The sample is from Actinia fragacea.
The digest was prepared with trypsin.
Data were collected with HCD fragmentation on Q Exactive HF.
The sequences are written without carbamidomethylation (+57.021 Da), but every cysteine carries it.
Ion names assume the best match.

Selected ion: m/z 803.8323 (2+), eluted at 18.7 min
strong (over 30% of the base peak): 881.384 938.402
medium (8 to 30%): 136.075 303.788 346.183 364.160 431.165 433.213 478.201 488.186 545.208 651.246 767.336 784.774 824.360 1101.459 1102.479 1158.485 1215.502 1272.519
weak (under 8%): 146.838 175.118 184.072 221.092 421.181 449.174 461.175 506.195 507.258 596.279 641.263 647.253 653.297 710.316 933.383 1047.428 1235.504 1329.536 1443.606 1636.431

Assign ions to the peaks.
y1	175.12
y4	346.18
y7	653.30
y8	710.32
y9	767.34
y10	824.36
y13	1101.46
y14	1158.49
y15	1215.50
y16	1272.52
b6	449.17
b7	506.20
b6-H2O	431.17
b7-H2O	488.19
b8-H2O	545.21
a6	421.18
a7	478.20
imm. Y	136.08

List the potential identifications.
GGGYGGGGGYGGGSGYGGGR (firm)

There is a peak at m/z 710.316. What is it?
Identity of m/z 710.316: y8 - the last 8 residues (GSGYGGGR), charge 1+.

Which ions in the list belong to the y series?
y1, y4, y7, y8, y9, y10, y13, y14, y15 and y16.